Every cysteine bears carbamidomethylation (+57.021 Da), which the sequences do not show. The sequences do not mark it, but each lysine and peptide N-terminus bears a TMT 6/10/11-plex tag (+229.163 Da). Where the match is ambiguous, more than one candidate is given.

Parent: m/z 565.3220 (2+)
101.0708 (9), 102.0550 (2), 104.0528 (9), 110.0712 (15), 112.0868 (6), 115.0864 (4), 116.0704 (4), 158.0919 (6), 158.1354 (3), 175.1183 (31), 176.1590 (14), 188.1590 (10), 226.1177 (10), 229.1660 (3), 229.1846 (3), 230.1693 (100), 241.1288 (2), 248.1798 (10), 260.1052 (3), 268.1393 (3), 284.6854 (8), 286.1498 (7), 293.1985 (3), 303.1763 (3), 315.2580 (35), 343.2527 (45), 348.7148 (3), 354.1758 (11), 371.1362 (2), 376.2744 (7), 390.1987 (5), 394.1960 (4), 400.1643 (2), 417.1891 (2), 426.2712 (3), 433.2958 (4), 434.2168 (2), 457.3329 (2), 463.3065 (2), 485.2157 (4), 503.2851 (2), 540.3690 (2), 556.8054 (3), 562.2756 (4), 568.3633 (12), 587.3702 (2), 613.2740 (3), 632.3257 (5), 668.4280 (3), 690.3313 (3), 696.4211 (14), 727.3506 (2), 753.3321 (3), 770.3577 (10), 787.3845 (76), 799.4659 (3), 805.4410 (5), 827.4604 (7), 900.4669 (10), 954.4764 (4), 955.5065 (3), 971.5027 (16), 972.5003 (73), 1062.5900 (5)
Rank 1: LPQQMQR
Confidence: confident
Calculated monoisotopic mass: 1128.6277 Da
Bond coverage: 6 of 6
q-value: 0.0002
Protein: Band 7 domain-containing protein (NEMVEDRAFT_v1g98301, A7RZ13)
Taxon: Nematostella vectensis
Measured neutral mass: 1128.629 Da
Peaks accounted for: Q immonium 101.0708, M immonium 104.0528, R-NH3 immonium 112.0868, y1-NH3 158.0919, y1 175.1183, int(PQ) 226.1177, intact tag 230.1693, int(QM) 260.1052, y2-NH3 286.1498, y2 303.1763, a1 315.2580, b1 343.2527, int(PQQ) 354.1758, y6++ 394.1960, y3-NH3 417.1891, y3 434.2168, int(PQQM) 485.2157, a3 540.3690, precursor-NH3++ 556.8054, y4 562.2756, b3 568.3633, int(PQQMQ) 613.2740, a4 668.4280, y5 690.3313, b4 696.4211, y6-NH3 770.3577, y6 787.3845, a5 799.4659, b5 827.4604

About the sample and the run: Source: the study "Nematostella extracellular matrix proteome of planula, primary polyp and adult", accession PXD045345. The biological source of the sample is Nematostella vectensis. Recorded for this sample: material: decellularized mesoglea (extracellular matrix). The enzyme used for digestion was trypsin. Which instrument? Q Exactive.